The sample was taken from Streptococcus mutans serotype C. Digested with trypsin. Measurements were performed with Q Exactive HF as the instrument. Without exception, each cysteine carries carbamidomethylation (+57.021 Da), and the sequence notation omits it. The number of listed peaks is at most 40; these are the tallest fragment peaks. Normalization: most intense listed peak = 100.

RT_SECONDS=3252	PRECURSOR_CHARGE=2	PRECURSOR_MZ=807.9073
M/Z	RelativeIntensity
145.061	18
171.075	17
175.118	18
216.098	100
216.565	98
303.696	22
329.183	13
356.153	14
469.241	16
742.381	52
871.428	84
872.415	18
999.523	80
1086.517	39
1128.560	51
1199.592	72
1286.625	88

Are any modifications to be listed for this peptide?
No, there is none to report.

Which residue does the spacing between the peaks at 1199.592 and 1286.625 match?
Between the peaks lies a gap of 87.033, matching serine (S), for which the residue mass is 87.032.

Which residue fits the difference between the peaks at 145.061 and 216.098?
The two peaks differ by 71.037; this matches alanine (A), residue mass 71.037.

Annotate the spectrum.
216.098: b3 | 1286.625: y11 | 871.428: y7 | 999.523: y8 | 1199.592: y10 | 742.381: y6 | 1128.560: y9 | 145.061: b2 | 175.118: y1 | 469.241: b6-18 | 329.183: b4

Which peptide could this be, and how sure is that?
SGALSAEKEFYSAVR (0.99)

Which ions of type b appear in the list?
b2, b3 and b4.

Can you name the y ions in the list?
y1, y6, y7, y8, y9, y10 and y11.

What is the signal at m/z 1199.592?
The signal at m/z 1199.592 is annotated y10: the last 10 residues (AEKEFYSAVR), charge 1+.

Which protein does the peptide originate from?
Glutathione biosynthesis bifunctional protein GshAB (gshAB, Q8DW15), residues 247 to 261.